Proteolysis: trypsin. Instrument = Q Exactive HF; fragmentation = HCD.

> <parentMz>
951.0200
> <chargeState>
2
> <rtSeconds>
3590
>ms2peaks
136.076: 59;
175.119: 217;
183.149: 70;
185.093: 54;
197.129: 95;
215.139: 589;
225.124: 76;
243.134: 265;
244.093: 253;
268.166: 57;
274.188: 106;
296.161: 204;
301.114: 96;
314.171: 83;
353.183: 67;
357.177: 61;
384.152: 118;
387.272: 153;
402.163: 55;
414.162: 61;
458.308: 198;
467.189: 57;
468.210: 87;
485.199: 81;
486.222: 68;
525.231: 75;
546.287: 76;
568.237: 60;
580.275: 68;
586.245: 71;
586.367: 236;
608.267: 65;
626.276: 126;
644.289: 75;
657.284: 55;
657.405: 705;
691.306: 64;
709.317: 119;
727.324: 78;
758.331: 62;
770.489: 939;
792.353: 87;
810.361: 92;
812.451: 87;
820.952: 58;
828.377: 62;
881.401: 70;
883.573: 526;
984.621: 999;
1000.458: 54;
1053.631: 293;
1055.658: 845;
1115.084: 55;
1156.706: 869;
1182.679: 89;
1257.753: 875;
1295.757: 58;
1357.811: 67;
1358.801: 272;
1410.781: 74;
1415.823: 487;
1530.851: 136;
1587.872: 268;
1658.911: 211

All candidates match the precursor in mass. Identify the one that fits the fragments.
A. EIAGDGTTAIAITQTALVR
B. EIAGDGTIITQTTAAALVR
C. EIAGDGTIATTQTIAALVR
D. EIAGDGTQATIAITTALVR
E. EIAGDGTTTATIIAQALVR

E (EIAGDGTTTATIIAQALVR).

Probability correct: 0.99
Interpreted peaks: y9 (984.621); y7 (770.489); y12 (1257.753); y11 (1156.706); y10 (1055.658); y6 (657.405); a2 (215.139); y8 (883.573); y14 (1415.823); y13 (1358.801); y16 (1587.872); b2 (243.134); AGD internal (244.093); y5 (586.367); y1 (175.119); y17 (1658.911); b3-H2O (296.161); y4 (458.308); y3 (387.272); y15 (1530.851); b7-H2O (626.276); y2 (274.188); AGDG internal (301.114); b5-H2O (468.210); b3 (314.171); b8-H2O (727.324); b2-H2O (225.124); b6-H2O (525.231); b7 (644.289); b5 (486.222); b4-H2O (353.183); b9-H2O (828.377); IAGD internal (357.177); y17-H2O++ (820.952); b11-H2O (1000.458)